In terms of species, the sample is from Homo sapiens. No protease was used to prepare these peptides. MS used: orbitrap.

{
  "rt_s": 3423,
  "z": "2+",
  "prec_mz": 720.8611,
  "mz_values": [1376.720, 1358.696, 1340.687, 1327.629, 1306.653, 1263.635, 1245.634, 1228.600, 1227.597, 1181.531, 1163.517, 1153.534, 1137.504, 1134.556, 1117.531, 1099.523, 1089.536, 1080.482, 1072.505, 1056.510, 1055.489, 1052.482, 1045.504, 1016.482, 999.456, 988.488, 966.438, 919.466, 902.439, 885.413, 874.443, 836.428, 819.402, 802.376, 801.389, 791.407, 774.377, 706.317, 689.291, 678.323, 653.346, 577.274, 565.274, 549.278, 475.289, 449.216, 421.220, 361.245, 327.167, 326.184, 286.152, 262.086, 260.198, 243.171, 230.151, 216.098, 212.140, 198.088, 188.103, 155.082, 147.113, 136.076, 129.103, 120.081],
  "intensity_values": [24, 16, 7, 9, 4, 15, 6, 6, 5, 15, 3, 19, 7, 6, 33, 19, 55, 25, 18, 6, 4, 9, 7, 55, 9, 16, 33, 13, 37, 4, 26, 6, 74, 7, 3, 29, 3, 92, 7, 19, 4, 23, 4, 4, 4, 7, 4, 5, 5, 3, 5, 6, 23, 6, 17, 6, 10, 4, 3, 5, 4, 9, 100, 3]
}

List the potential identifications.
REYQELM[Oxidation]NTKL
Match probability: 0.99

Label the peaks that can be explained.
136.076: imm. Y; 243.171: y(2)-NH3; 260.198: y(2); 286.152: b(2); 361.245: y(3); 421.220: a(3); 449.216: b(3); 475.289: y(4); 549.278: a(4); 577.274: b(4); 678.323: a(5); 689.291: b(5)-NH3; 706.317: b(5); 791.407: a(6); 801.389: b(6)-H2O; 802.376: b(6)-NH3; 819.402: b(6); 902.439: b(7)-CH4SO; 966.438: b(7); 1016.482: b(8)-CH4SO; 1052.482: a(8); 1080.482: b(8); 1117.531: b(9)-CH4SO; 1153.534: a(9); 1163.517: b(9)-H2O; 1181.531: b(9); 1245.634: b(10)-CH4SO

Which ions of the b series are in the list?
b2, b3, b4, b5, b6, b7, b8 and b9.

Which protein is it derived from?
Keratin, type II cytoskeletal 5 (KRT5, P13647), residues 451 to 461.